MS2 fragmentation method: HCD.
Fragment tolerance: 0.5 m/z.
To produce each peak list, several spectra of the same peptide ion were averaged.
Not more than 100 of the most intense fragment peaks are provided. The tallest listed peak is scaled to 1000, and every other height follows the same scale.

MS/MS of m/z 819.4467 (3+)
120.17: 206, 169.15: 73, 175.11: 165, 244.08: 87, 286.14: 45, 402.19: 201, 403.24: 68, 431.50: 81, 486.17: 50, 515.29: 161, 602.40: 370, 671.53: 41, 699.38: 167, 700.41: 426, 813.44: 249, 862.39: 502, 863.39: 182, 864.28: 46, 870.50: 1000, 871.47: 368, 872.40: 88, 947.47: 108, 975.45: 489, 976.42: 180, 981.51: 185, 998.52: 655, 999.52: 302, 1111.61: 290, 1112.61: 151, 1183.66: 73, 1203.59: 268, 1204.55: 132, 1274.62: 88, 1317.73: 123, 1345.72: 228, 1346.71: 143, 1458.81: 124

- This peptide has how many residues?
  It has 24 residues.

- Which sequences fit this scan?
  DTRPTGAYLLDAALQGINAIVGAR, probability 0.99

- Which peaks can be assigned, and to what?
  m/z 175.11: y1
m/z 402.19: y4
m/z 515.29: y5
m/z 700.41: y7
m/z 813.44: y8
m/z 870.50: y9
m/z 998.52: y10
m/z 1111.61: y11
m/z 699.38: b7
m/z 862.39: b8
m/z 431.50: b8^2
m/z 975.45: b9
m/z 1203.59: b11
m/z 602.40: b11^2
m/z 1274.62: b12
m/z 1345.72: b13
m/z 1458.81: b14
m/z 981.51: y10-17
m/z 947.47: a9
m/z 403.24: y4 13C
m/z 863.39: b8 13C
m/z 871.47: y9 13C
m/z 976.42: b9 13C
m/z 999.52: y10 13C
m/z 1112.61: y11 13C
m/z 1204.55: b11 13C
m/z 1346.71: b13 13C

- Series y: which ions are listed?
  y1, y4, y5, y7, y8, y9, y10 and y11.

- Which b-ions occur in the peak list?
  b7, b8, b9, b11, b12, b13 and b14.

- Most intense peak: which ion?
  For m/z 870.50, the assignment is y9: the last 9 residues (GINAIVGAR), charge 1+.